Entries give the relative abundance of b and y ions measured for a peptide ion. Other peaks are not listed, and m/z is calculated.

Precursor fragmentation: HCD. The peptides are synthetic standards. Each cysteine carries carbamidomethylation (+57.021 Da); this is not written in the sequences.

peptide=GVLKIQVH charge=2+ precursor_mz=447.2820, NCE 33
> 156.077:1000 = y1
> 157.097:200 = b2
> 255.145:270 = y2
> 270.181:80 = b3
> 312.695:160 = y5^2+
> 369.237:240 = y6^2+
> 383.204:140 = y3
> 398.276:20 = b4
> 418.771:30 = y7^2+
> 496.288:510 = y4
> 511.360:90 = b5
> 624.383:410 = y5
> 639.419:80 = b6
> 737.467:250 = y6
> 738.487:160 = b7

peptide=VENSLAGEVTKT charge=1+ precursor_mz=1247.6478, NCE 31
> 229.118:230 = b2
> 248.160:320 = y2
> 343.161:330 = b3
> 349.208:270 = y3
> 430.193:510 = b4
> 448.277:290 = y4
> 543.277:320 = b5
> 577.319:250 = y5
> 614.314:250 = b6
> 634.341:1000 = y6
> 671.336:250 = b7
> 705.378:830 = y7
> 800.378:730 = b8
> 818.462:160 = y8
> 899.447:390 = b9
> 905.494:200 = y9
> 1000.495:110 = b10
> 1019.537:340 = y10

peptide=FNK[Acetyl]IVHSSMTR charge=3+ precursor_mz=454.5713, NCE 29
> 175.119:140 = y1
> 262.119:180 = b2
> 276.167:30 = y2
> 359.669:670 = y6^2+
> 407.207:30 = y3
> 409.203:360 = y7^2+
> 432.224:220 = b3
> 465.745:210 = y8^2+
> 494.239:320 = y4
> 545.308:40 = b4
> 550.798:980 = y9^2+
> 581.271:1000 = y5
> 607.819:810 = y10^2+
> 718.330:830 = y6
> 817.398:820 = y7
> 930.483:290 = y8

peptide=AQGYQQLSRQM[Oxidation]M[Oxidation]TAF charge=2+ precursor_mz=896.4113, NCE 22
> 200.103:80 = b2
> 257.124:50 = b3
> 338.171:30 = y3
> 420.188:60 = b4
> 485.206:70 = y4
> 548.246:70 = b5
> 632.242:60 = y5
> 654.312:30 = b11^2+
> 676.305:60 = b6
> 686.821:30 = y11^2+
> 727.829:220 = b12^2+
> 760.300:70 = y6
> 768.353:40 = y12^2+
> 778.353:450 = b13^2+
> 789.389:130 = b7
> 796.863:180 = y13^2+
> 813.872:1000 = b14^2+
> 860.893:20 = y14^2+
> 876.421:60 = b8
> 916.402:120 = y7
> 1003.434:190 = y8
> 1032.522:100 = b9
> 1116.518:80 = y9
> 1160.581:80 = b10
> 1244.576:80 = y10
> 1307.616:60 = b11
> 1372.635:60 = y11
> 1454.651:20 = b12
> 1592.720:30 = y13

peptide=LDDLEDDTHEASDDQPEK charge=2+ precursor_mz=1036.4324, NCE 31
> 147.113:115 = y1
> 229.118:96 = b2
> 276.155:58 = y2
> 344.145:519 = b3
> 373.208:1000 = y3
> 457.229:77 = b4
> 501.267:231 = y4
> 586.272:58 = b5
> 616.294:212 = y5
> 628.773:19 = y11^2+
> 686.287:19 = y12^2+
> 701.299:38 = b6
> 731.321:58 = y6
> 743.800:77 = y13^2+
> 808.321:96 = y14^2+
> 816.326:77 = b7
> 818.353:212 = y7
> 864.863:212 = y15^2+
> 889.390:269 = y8
> 917.373:19 = b8
> 922.377:231 = y16^2+
> 979.890:77 = y17^2+
> 1018.432:269 = y9
> 1054.432:135 = b9
> 1155.491:231 = y10
> 1183.475:135 = b10
> 1254.512:96 = b11
> 1256.539:154 = y11
> 1371.566:58 = y12
> 1456.571:77 = b13
> 1486.593:96 = y13
> 1571.598:135 = b14
> 1615.635:58 = y14
> 1699.657:58 = b15